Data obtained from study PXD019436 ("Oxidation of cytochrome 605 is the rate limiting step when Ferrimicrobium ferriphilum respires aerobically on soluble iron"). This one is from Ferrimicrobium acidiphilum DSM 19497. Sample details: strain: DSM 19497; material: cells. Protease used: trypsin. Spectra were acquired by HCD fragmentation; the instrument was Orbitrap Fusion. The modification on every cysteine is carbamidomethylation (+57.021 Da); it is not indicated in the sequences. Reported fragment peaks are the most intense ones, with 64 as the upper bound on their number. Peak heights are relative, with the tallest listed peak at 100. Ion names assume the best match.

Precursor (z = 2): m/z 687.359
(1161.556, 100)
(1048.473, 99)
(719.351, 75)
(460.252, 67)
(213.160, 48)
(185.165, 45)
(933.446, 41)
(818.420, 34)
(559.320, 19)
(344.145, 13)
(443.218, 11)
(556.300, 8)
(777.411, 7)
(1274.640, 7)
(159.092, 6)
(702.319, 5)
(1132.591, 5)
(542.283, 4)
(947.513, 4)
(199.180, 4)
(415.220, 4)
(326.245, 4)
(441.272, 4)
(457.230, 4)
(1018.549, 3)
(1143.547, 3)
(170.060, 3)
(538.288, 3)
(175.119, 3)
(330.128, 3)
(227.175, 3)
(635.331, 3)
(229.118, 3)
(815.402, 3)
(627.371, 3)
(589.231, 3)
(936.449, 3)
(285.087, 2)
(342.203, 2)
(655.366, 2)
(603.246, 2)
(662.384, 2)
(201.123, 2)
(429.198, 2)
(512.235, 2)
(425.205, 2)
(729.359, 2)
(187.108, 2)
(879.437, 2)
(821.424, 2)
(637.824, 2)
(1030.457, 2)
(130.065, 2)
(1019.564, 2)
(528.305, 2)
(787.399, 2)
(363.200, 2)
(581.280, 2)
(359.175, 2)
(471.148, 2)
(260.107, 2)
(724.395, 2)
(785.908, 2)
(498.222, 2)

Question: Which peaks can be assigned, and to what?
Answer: y1 +R at 175.119, y3 +TS at 363.200, y4 +P at 460.252, y5 +V at 559.320, y6 +C at 719.351, y7 +V at 818.420, y8 +D at 933.446, y9 +D at 1048.473, y10 +L at 1161.556, y10 2+ at 581.280, y11 +L at 1274.640, y11 2+ at 637.824, b2 +VL at 213.160, b3 +L at 326.245, b4 +D at 441.272, b5 +D at 556.300, b6 +V at 655.366, b7 +C at 815.402, y6-NH3 at 702.319, y9-H2O at 1030.457, y10-H2O at 1143.547, b5-H2O at 538.288, a2 at 185.165, a5 at 528.305, a6 at 627.371, a7 at 787.399, internal LL-CO at 199.180, internal LD-CO at 201.123, internal LL at 227.175, internal LD at 229.118, internal VC at 260.107, internal DDV at 330.128, internal LLD at 342.203, internal LDD at 344.145, internal VCV at 359.175, internal LLDD at 457.230

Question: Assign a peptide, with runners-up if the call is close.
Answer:
1. VLLDDVCVPTSR (99%)
Apparently also in the isolation window: WDDALGMHNAGIDTSTVVR (3+, m/z 686.66): y6 at 662.384, y7 at 777.411, y9 at 947.513, y10 at 1018.549, y11 at 1132.591